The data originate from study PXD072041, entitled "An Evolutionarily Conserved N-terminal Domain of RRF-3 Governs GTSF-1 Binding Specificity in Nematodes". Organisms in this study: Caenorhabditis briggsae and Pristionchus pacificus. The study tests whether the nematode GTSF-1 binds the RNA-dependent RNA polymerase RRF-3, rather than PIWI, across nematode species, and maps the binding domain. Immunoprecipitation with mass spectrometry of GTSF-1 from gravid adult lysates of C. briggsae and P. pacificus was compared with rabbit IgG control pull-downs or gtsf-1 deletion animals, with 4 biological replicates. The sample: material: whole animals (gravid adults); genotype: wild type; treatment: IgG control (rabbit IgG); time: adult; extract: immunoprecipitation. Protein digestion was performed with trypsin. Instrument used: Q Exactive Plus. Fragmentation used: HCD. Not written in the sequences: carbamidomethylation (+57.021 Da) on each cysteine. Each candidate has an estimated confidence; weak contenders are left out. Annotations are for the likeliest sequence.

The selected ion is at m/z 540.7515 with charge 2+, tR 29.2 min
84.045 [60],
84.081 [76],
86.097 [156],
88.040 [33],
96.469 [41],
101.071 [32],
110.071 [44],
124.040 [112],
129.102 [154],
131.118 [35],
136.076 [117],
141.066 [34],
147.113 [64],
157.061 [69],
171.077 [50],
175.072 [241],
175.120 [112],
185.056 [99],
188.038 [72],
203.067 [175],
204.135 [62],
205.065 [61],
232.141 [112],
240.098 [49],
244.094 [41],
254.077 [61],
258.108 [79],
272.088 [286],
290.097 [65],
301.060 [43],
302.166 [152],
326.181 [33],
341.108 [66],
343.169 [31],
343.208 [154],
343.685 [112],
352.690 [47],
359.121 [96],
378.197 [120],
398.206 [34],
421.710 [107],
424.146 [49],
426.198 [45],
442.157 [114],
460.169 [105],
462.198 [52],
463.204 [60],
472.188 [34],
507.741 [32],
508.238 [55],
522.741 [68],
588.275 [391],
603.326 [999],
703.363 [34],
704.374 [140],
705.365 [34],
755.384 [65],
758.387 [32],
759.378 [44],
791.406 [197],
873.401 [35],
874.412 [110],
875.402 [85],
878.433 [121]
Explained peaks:
ion	m/z
a1	88.040
immonium Y	136.076
a2	175.072
y1	175.120
b2-H2O	185.056
b2	203.067
b3-H2O	272.088
b3	290.097
y5 2+	302.166
y3-NH3	326.181
y3	343.208
y6-H2O 2+	343.685
y6 2+	352.690
b4-H2O	359.121
b5-H2O	460.169
y5	603.326
y6	704.374
y7	791.406
y8	878.433
Assignment: DSSSTPYPAR, 0.99
PTMs: none
Calculated mass: 1079.4884 Da
Error: +0.1 ppm
Explained intensity: 51%
Cleavages seen: 6 of 9
Organism: Pristionchus pacificus
Measured neutral mass: 1079.488 Da
Order taken from the database: D1-S2, P6-Y7, P8-A9